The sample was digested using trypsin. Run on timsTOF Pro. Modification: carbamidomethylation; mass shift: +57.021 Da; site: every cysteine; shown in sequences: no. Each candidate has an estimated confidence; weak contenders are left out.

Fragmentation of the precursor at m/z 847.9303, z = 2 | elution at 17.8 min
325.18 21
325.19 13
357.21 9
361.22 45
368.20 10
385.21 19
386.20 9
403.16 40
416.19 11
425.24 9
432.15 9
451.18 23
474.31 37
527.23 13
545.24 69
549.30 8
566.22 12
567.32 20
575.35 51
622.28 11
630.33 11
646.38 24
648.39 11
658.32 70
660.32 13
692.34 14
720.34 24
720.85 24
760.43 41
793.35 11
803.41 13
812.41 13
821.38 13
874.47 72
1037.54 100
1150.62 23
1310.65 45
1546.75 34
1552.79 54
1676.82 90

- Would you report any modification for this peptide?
  No, none.

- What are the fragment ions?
  361.22 y3 +SVR; 474.31 y4 +L; 575.35 y5 +T; 646.38 y6 +A; 760.43 y7 +N; 874.47 y8 +N; 1037.54 y9 +Y; 1150.62 y10 +I; 1310.65 y11 +C; 720.34 y12(2+) +E; 1552.79 y13 +L; 812.41 y14(2+) +A; 385.21 b4; 545.24 b5 +C; 658.32 b6 +I; 821.38 b7 +Y; 803.41 y14-H2O(2+); 527.23 b5-H2O; 357.21 a4; 403.16 int. LEC; 720.85 y12(2+) M+1

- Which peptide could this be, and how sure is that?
  #1 AALECIYNNATLSVR: 0.99